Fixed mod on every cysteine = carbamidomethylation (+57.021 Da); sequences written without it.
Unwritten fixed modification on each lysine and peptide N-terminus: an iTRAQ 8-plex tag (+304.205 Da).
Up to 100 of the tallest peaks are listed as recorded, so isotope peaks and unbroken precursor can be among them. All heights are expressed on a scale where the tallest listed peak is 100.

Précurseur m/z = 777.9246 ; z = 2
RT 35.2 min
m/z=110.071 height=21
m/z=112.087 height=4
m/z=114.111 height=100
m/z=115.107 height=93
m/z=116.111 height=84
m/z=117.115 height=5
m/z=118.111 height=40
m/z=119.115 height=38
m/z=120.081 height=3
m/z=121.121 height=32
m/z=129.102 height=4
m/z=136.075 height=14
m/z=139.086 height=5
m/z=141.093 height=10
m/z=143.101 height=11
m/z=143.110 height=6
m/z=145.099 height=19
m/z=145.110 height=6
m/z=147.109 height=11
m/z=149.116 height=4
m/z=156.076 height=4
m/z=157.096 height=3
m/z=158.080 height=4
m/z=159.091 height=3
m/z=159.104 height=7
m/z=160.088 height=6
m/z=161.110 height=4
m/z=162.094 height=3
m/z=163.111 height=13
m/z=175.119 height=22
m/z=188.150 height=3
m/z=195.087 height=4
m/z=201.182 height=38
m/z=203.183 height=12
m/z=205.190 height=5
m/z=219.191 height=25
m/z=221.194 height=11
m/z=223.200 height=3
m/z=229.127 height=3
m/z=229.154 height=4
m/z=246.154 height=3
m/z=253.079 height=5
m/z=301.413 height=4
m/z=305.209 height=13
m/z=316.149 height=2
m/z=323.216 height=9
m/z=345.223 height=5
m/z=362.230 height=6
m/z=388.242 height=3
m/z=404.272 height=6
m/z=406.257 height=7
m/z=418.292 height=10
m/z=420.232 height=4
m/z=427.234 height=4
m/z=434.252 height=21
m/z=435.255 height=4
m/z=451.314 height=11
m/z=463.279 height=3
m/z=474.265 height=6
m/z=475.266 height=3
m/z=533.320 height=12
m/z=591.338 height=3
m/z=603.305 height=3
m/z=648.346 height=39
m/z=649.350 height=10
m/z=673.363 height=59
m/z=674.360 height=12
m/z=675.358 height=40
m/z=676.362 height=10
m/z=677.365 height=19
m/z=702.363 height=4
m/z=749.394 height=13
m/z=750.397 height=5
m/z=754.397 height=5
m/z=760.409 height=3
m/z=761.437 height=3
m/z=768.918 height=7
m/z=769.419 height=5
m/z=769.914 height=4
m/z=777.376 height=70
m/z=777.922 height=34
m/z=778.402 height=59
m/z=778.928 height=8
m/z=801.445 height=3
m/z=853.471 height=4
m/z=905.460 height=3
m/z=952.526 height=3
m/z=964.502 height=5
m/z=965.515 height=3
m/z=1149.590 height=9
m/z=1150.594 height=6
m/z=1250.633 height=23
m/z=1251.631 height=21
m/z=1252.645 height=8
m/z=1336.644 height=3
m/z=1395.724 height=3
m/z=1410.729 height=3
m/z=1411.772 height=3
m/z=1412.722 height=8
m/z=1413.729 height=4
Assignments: R-NH3 immonium (112.087), reporter ion (114.111), reporter ion (115.107), reporter ion (116.111), reporter ion (117.115), reporter ion (118.111), reporter ion (119.115), reporter ion (121.121), Y immonium (136.075), y1 (175.119), y2-NH3 (229.127), y2 (246.154), whole tag (305.209), y3 (345.223), b1 (406.257), b2 (463.279), y4 (474.265), y4 isotope (475.266), b3 (591.338), y5 (603.305), y6 (702.363), b4 (754.397), prec-H2O++ (768.918), prec-H2O++ isotope (769.419), prec-H2O++ 2nd isotope (769.914), prec++ (777.922), y7 (801.445), b5 (853.471), b6 (952.526), y8 (964.502), y10 (1149.590), y10 isotope (1150.594)
Rank 1: TGQYVVEEVAR
ID confidence: 90%
Formula: C61[13C]7H111N18[15N]O22; Calculated mass: 1553.8356 Da; Share of listed intensity explained: 42%; Backbone bonds with an ion: 10 of 10; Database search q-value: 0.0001; Protein match: Saccharopine dehydrogenase NADP binding domain-containing protein (C7M84_001199, A0A3R7PR69); Residues: 40-50; Neutral mass: 1553.835 Da; Order not fixed by the main ion series: none

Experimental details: The sample was sourced from Penaeus vannamei. Recorded for this sample: material: hepatopancreas; treatment: white spot syndrome virus infection; time: 12 h post infection. Cleavage enzyme: trypsin. The peptides were measured on Q Exactive HF.